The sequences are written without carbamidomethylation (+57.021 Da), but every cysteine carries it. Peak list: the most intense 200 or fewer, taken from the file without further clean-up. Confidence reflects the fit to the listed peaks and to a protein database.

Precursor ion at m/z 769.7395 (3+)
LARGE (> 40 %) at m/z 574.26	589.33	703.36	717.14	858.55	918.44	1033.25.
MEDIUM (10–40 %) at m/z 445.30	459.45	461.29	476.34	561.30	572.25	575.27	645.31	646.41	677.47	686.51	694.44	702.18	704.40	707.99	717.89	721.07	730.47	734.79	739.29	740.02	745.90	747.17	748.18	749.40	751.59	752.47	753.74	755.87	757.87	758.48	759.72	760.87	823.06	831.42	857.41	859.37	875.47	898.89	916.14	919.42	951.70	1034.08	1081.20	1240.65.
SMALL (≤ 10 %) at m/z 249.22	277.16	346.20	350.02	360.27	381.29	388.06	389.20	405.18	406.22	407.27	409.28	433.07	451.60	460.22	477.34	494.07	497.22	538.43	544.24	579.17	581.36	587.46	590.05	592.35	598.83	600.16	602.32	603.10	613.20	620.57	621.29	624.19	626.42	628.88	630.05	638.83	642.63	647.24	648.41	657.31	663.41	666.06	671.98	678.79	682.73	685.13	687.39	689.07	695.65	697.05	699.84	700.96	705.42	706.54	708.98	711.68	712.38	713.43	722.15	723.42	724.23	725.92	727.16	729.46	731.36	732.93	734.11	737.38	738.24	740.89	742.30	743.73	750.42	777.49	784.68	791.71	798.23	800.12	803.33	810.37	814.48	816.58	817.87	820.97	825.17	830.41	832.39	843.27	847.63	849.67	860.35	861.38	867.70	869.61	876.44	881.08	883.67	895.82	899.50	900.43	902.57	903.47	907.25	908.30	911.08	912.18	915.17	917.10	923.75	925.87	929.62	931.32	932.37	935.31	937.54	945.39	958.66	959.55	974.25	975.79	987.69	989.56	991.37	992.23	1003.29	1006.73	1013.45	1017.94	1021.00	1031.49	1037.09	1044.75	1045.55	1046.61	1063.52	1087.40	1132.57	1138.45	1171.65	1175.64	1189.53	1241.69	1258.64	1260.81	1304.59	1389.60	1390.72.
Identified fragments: 346.20 [y3] | 406.22 [b3] | 445.30 [y4] | 574.26 [y5] | 575.27 [y5 iso1] | 592.35 [b5] | 638.83 [b12++] | 645.31 [b6-H2O] | 646.41 [b6-H2O iso1] | 663.41 [b6] | 703.36 [y6] | 704.40 [y6 iso1] | 717.14 [y13++] | 823.06 [y15++] | 831.42 [y7] | 832.39 [y7 iso1] | 857.41 [b8-H2O] | 858.55 [y16++] | 875.47 [b8] | 876.44 [b8 iso1] | 916.14 [y17++] | 918.44 [y8] | 919.42 [y8 iso1] | 951.70 [y18++] | 1031.49 [y9] | 1033.25 [y19++] | 1045.55 [b19++] | 1132.57 [b10] | 1175.64 [y11] | 1189.53 [b11] | 1304.59 [y12]
Proposed peptides: {"ELYADALVKEGSLSQEEVQAK": "confident"}
PTMs: none
Formula: C100H163N25O37
Calculated monoisotopic mass: 2306.1642 Da
Precursor error: +14.1 ppm
Bonds covered: 17 of 20
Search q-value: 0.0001
Residues whose order the peaks leave open: E1-L2, L7-V8, A20-K21

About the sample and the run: Experimental condition: organism: Azotobacter chroococcum; strain: NCIMB 8003; material: cells. Protease: trypsin. These are CID spectra acquired on Orbitrap Fusion. Fragment masses are of low resolution, good to about 0.5 m/z.